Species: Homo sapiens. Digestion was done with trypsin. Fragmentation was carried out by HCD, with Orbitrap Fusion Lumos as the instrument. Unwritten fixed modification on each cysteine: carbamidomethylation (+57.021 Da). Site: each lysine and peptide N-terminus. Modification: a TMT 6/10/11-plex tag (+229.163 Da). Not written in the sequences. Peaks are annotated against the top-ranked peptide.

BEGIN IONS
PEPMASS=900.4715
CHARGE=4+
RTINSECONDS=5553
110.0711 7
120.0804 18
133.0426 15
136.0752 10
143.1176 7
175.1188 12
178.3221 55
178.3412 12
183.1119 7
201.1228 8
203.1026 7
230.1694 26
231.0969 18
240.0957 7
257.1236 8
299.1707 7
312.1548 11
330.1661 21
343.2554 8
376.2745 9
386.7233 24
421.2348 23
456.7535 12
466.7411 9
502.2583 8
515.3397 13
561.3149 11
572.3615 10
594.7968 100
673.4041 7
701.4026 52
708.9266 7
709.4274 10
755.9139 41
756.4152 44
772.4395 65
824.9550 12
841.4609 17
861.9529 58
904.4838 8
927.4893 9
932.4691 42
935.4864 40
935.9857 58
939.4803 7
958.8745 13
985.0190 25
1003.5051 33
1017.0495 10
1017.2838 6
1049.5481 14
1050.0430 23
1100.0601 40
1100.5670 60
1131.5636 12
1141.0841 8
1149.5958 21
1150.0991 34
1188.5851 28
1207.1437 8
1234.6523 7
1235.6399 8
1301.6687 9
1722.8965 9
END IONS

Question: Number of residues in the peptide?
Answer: Length: 28 residues.

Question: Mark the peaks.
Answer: 175.12 -> y1, 561.31 -> y4, 755.91 -> y10++, 1722.90 -> y12, 861.95 -> y12++, 935.49 -> y13++, 985.02 -> y14++, 1049.55 -> y15++, 1100.06 -> y16++, 1149.60 -> y17++, 1234.65 -> y19++, 343.26 -> b1, 515.34 -> b3, 572.36 -> b4, 701.40 -> b5, 772.44 -> b6, 932.47 -> b7, 1003.51 -> b8, 1131.56 -> b9, 1188.59 -> b10, 1301.67 -> b11, 1141.08 -> y17-NH3++, 673.40 -> a5, 183.11 -> int. VT-H2O, 201.12 -> int. VT, 203.10 -> int. TE-CO, 231.10 -> int. TE, 257.12 -> int. AQG, 299.17 -> int. QGL, 312.15 -> int. VTE-H2O, 330.17 -> int. VTE, 120.08 -> immonium F, 133.04 -> immonium C(cam), 230.17 -> tag ion, 756.42 -> y10++ 13C, 935.99 -> y13++ 13C, 1050.04 -> y15++ 13C, 1100.57 -> y16++ 13C, 1150.10 -> y17++ 13C

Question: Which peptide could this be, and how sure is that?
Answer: LTAGEACAQGLVTEVFPDSTFQKEVWTR (prob. 99%)

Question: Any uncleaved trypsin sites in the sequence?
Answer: Uncut after K23; total 1.

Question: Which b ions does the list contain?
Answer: b1, b3, b4, b5, b6, b7, b8, b9, b10 and b11.

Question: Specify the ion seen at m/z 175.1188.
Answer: m/z 175.1188 represents y1, namely the last residue (R), charge 1+.